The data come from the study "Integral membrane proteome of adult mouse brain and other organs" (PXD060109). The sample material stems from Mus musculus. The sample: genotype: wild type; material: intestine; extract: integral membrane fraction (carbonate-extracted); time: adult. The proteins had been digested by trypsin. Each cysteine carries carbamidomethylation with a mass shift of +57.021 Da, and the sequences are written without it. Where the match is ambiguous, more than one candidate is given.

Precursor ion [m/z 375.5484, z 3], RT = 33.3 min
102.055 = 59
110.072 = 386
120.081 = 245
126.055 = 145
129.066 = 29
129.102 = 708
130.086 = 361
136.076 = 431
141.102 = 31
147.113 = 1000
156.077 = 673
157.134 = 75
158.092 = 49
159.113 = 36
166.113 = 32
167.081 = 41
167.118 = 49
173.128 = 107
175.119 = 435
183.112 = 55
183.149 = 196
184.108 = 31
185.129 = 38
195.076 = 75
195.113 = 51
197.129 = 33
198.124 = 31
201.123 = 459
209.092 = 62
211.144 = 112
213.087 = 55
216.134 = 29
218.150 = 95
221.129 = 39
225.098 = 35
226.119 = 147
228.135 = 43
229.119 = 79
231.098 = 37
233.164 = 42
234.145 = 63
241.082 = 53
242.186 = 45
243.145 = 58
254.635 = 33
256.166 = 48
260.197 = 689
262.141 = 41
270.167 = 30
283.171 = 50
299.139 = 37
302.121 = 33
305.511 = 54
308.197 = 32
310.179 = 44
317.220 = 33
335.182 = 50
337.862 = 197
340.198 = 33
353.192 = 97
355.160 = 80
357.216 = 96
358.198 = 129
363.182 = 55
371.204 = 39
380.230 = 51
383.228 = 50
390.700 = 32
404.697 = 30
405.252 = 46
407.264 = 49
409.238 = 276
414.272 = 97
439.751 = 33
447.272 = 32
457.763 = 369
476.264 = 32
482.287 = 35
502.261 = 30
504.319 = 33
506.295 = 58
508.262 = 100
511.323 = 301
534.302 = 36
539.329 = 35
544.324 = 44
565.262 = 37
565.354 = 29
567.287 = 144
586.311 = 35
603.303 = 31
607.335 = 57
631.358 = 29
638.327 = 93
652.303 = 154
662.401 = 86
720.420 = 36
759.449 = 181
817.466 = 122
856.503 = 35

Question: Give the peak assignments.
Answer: 147.113 [y1], 218.150 [y2], 317.220 [y3], 159.113 [y3^2], 414.272 [y4], 511.323 [y5], 256.166 [y5^2], 129.102 [y1-18], 130.086 [y1-17], 201.123 [y2-17], 241.082 [b2-18], 102.055 [a1], 231.098 [a2], 340.198 [int. NKP]

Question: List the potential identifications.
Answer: EEINKPPVAK
Match confidence: 0.98
Probable second peptide in the scan: IPPPLVHSKH (3+), giving 156.077 [y1], 211.144 [b2], 308.197 [b3], 371.204 [y3], 405.252 [b4], 508.262 [y4], 607.335 [y5], 720.420 [y6], 817.466 [y7]